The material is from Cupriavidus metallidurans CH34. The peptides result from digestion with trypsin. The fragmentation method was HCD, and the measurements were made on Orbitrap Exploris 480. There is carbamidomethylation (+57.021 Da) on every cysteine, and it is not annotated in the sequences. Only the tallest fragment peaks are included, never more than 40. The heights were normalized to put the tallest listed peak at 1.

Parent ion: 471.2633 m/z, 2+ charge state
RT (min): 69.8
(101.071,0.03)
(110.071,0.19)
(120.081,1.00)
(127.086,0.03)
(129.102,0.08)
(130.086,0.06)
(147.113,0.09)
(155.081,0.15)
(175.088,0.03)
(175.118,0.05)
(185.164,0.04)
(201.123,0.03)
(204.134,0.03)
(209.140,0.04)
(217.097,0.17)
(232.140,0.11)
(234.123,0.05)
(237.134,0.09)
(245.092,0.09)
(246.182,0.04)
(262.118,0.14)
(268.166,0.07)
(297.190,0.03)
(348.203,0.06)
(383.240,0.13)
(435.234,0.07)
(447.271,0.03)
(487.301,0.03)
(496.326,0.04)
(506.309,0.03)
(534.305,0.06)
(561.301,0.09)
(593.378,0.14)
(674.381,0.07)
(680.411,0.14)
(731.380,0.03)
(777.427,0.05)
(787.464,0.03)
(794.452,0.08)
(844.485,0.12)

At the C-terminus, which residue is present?
K, that is, lysine.

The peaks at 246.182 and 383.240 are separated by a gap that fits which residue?
That is a gap of 137.058, so it matches histidine (H) (residue mass 137.059).

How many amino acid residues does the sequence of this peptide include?
8 residues.

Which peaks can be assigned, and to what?
| m/z | ion |
|---|---|
| 110.071 | imm(H) |
| 120.081 | imm(F) |
| 129.102 | y1-H2O+ |
| 130.086 | y1-NH3+ |
| 147.113 | y1+ |
| 209.140 | int. HV-CO |
| 234.123 | a2+ |
| 237.134 | int. HV |
| 245.092 | b2-NH3+ |
| 246.182 | y2+ |
| 262.118 | b2+ |
| 297.190 | y5++ |
| 348.203 | int. PLH |
| 383.240 | y3+ |
| 435.234 | int. SPLH |
| 447.271 | int. PLHV |
| 496.326 | y4+ |
| 593.378 | y5+ |
| 680.411 | y6+ |
| 777.427 | y7-NH3+ |
| 794.452 | y7+ |

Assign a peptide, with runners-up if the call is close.
FNSPLHVK - 99%

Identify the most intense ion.
The ion imm(F) accounts for m/z 120.081: the immonium ion of phenylalanine.

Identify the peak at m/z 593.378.
The ion y5+ gives the peak at m/z 593.378; it corresponds to the last 5 residues (PLHVK), charge 1+.

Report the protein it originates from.
sn-glycerol-3-phosphate-binding periplasmic protein UgpB (ugpB, Q1LLP2), residues 224 to 231.